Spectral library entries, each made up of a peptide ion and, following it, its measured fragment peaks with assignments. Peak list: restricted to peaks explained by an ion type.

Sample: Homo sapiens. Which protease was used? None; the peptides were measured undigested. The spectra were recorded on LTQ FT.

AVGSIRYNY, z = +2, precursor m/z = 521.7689
136.075; 8% imm(Y) / 143.118; 23% a2 /
171.113; 5% b2 / 182.081; 4% y1 /
228.134; 2% b3 / 615.289; 3% y4 /
728.372; 6% y5 / 815.402; 6% y6 /
854.415; 3% y7-H2O / 855.403; 3% y7-NH3 /
861.453; 2% b8 / 872.425; 100% y7
Reliability: high, 99%